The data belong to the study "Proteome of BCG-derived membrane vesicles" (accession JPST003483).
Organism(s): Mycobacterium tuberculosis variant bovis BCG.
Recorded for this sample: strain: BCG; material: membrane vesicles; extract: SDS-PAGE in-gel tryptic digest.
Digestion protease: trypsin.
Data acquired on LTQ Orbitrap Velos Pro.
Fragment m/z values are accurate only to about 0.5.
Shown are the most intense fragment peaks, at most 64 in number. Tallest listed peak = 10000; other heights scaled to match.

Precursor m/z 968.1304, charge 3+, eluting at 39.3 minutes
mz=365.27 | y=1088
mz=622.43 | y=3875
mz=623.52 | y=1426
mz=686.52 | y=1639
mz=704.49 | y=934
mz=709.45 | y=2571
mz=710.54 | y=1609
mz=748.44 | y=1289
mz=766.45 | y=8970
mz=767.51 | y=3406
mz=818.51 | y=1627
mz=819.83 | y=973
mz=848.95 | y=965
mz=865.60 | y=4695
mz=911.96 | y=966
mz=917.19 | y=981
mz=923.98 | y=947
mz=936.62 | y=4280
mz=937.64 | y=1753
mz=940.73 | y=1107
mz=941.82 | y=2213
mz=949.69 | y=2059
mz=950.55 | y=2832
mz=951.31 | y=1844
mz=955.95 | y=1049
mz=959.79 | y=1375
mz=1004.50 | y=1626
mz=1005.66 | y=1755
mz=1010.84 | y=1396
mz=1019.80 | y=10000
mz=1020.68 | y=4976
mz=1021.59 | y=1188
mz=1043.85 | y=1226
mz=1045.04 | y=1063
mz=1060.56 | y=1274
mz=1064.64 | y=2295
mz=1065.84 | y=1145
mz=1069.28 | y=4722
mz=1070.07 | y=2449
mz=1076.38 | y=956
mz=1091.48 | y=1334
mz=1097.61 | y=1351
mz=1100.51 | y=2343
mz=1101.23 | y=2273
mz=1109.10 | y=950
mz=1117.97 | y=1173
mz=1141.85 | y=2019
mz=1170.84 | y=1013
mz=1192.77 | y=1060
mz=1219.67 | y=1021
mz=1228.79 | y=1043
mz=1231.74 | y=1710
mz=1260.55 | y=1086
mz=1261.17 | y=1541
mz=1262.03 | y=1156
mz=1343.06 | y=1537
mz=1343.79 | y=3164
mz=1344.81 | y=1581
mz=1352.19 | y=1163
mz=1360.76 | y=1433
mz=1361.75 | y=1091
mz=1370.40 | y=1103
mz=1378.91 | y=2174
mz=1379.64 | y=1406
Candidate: IVSFDAAGGWNIEEEGYQAVGSGSLFAK (secure, 99%)
Modified residues: none | Calculated monoisotopic mass: 2901.3821 Da | Mass error: -4.4 ppm | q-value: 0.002 | Protein: Proteasome subunit beta (prcB, P9WHT9) | Species: Mycobacterium tuberculosis | Order not shown by the fragments: I1-F4, D5-A7, N11-I12, E14-Y17, G23-L25, F26-A27
Peaks accounted for:
365.27	y3
622.43	y6
709.45	y7
766.45	y8
865.60	y9
936.62	y10
1064.64	y11
1228.79	y24(2+)
704.49	b7
818.51	b9
1004.50	b10
1231.74	b12
1360.76	b13
1019.80	b19(2+)
1069.28	b20(2+)
1097.61	b21(2+)
1378.91	b27(2+)
748.44	y8-H2O
1100.51	b11-H2O or y21(2+)
623.52	y6 isotope
767.51	y8 isotope
937.64	y10 isotope
1065.84	y11 isotope
1361.75	b13 isotope